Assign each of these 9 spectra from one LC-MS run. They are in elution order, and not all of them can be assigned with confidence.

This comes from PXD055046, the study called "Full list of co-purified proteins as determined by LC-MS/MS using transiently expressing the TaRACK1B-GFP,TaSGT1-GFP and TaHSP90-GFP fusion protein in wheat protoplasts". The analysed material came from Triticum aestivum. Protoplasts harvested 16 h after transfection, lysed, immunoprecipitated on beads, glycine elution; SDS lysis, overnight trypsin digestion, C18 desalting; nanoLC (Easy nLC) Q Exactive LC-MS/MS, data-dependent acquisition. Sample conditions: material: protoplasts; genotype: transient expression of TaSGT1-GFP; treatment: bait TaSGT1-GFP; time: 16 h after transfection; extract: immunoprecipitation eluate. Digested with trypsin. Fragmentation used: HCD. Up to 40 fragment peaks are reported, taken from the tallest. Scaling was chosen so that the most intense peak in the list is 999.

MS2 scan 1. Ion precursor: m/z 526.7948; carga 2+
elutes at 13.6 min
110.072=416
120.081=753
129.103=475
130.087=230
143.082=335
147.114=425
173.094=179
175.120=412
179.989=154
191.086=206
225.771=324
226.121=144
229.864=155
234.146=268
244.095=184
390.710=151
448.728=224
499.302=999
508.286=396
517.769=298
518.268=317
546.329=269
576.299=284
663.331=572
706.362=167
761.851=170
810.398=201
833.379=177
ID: no reliable match
Observed mass: 1051.575 Da

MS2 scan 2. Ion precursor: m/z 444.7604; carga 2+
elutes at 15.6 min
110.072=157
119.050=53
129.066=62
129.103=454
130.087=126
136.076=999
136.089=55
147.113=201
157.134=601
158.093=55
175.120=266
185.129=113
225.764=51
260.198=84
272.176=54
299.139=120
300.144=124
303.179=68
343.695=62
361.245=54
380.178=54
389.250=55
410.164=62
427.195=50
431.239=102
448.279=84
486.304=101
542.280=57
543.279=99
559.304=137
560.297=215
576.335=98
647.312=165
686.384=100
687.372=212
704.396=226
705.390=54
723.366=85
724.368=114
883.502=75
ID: ALQQSTLK 0.65 / ALQQSTIK 0.30
I/L variants: identical fragment masses.
Observed mass: 887.506 Da
Fragment ions, taking the likeliest candidate: {"147.113": "y1", "260.198": "y2", "361.245": "y3", "448.279": "y4", "576.335": "y5", "704.396": "y6", "185.129": "b2", "129.103": "y1-H2O", "130.087": "y1-NH3", "559.304": "y5-NH3", "686.384": "y6-H2O", "687.372": "y6-NH3", "343.695": "y6-H2O^2", "157.134": "a2"}

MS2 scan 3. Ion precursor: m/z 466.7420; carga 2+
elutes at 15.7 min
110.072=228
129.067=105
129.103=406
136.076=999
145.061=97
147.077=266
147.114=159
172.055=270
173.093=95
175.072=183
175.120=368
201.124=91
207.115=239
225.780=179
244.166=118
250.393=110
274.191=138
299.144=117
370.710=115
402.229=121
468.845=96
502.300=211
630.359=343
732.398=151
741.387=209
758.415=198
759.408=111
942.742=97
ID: SSQQDLVR 0.90
Error: -3.1 ppm | Observed mass: 931.469 Da
Fragment ions: {"175.120": "y1", "274.191": "y2", "502.300": "y4", "630.359": "y5", "758.415": "y6", "175.072": "b2", "741.387": "y6-NH3", "370.710": "y6-H2O^2", "147.077": "a2"}

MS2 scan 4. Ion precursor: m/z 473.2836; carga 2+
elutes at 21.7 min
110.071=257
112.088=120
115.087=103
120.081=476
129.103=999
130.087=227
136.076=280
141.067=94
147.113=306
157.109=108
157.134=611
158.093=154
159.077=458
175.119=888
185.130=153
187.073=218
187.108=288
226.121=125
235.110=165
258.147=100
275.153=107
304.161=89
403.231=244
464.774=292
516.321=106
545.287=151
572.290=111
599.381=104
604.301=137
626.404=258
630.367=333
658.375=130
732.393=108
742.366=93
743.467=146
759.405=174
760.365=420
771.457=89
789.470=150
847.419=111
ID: RYPQLLR 0.90
Error: -3.1 ppm | Observed mass: 944.553 Da
Fragment ions: {"175.119": "y1", "626.404": "y5", "789.470": "y6", "545.287": "b4", "658.375": "b5", "771.457": "b6", "157.109": "y1-H2O", "158.093": "y1-NH3", "743.467": "a6", "464.774": "p-NH3^2", "112.088": "immonium R-NH3", "136.076": "immonium Y"}

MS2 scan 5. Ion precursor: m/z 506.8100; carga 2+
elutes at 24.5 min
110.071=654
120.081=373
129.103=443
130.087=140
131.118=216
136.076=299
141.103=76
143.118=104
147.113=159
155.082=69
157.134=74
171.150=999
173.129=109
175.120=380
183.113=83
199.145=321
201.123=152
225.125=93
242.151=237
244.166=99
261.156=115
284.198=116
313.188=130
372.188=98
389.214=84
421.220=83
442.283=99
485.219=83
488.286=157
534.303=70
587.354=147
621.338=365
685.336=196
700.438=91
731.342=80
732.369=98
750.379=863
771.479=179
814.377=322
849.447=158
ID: IQAIVVQNK 0.99
Error: -2.2 ppm | Observed mass: 1011.605 Da
Fragment ions: {"147.113": "y1", "261.156": "y2", "389.214": "y3", "488.286": "y4", "587.354": "y5", "700.438": "y6", "771.479": "y7", "242.151": "b2", "313.188": "b3", "129.103": "y1-H2O", "130.087": "y1-NH3", "372.188": "y3-NH3", "225.125": "b2-NH3"}

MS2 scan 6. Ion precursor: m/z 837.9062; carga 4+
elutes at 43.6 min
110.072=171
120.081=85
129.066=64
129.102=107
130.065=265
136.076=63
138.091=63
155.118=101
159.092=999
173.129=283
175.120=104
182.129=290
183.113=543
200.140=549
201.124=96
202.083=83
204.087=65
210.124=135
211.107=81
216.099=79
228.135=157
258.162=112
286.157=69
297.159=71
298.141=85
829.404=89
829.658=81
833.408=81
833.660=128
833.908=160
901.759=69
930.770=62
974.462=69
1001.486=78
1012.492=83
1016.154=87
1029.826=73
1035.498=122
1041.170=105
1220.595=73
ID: unassigned
Observed mass: 3347.596 Da

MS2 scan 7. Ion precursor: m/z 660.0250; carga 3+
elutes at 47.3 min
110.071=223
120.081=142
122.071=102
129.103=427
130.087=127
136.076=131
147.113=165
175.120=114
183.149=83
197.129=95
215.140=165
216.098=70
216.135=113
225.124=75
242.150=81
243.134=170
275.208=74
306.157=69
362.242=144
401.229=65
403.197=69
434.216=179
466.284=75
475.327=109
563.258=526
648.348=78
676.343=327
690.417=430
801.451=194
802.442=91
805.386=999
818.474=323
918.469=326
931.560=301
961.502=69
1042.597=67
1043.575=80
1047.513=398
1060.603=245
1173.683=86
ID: unidentified
Observed mass: 1977.053 Da

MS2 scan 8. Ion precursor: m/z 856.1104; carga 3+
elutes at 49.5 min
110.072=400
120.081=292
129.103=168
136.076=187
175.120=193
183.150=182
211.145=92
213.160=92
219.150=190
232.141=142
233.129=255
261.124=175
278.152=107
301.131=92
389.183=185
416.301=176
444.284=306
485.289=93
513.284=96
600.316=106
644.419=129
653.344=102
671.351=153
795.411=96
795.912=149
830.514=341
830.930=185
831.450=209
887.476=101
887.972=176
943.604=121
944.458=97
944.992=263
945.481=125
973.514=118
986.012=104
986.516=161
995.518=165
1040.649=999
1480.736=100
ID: VFGQTASTDHHSELTDIGIIPSLK 0.60
Observed mass: 2565.309 Da
Fragment ions: {"444.284": "y4", "887.972": "y16^2", "129.103": "y1-H2O", "973.514": "y18-NH3^2", "219.150": "a2", "110.072": "immonium H", "120.081": "immonium F"}
Likely co-fragmented peptide: LVYHSAPSSSGPLHGVALNTPYQPLSVIDLKR (4+, m/z 854.96): y1 175.120, b2 213.160, y3 416.301, b4 513.284, b5 600.316, b6 671.351, y7 830.514, y9 1040.649

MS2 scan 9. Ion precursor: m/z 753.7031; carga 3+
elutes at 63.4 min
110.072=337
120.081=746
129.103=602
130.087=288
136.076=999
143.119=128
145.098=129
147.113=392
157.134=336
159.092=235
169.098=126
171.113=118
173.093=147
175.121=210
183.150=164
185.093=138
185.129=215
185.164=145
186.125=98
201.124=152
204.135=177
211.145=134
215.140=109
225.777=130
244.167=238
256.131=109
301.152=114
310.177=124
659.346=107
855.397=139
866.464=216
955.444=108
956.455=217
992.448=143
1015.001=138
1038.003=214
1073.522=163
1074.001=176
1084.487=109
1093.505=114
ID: none found
Observed mass: 2258.087 Da